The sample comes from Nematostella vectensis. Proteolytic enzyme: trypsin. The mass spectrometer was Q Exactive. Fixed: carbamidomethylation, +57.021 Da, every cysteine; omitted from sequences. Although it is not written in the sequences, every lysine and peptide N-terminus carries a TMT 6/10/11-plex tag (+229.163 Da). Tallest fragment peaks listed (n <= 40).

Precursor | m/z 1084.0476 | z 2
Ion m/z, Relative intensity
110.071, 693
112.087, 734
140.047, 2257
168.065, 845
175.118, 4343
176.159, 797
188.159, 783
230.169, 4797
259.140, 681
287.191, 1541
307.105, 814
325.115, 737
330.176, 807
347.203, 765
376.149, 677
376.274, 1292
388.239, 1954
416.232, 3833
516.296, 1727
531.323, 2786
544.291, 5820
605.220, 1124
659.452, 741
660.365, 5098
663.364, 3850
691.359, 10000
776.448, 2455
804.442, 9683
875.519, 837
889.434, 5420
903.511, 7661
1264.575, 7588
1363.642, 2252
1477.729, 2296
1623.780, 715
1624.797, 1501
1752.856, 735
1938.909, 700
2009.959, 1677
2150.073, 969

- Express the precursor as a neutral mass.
  The value is 2166.081 Da, the product of (m/z − 1.00728) and 2.

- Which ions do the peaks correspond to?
  175.118 y1+, 347.203 y3+, 531.323 y5+, 660.365 y6+, 889.434 y8+, 1264.575 y11+, 1363.642 y12+, 287.191 b1+, 416.232 b2+, 544.291 b3+, 691.359 b4+, 804.442 b5+, 903.511 b6+, 259.140 y2-NH3+, 330.176 y3-NH3+, 388.239 a2+, 516.296 a3+, 663.364 a4+, 776.448 a5+, 875.519 a6+, 376.149 internal PYD, 605.220 internal PYDND, 112.087 imm R-NH3, 230.169 cleaved tag

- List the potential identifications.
  GEQFIVPYDNDEALATR
Confidence: near certain

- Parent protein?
  Myosin motor domain-containing protein (NEMVEDRAFT_v1g112613, A7SBQ9), residues 296 to 312.

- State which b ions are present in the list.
  b1, b2, b3, b4, b5 and b6.

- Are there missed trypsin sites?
  No missed cleavages.

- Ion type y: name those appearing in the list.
  y1, y3, y5, y6, y8, y11 and y12.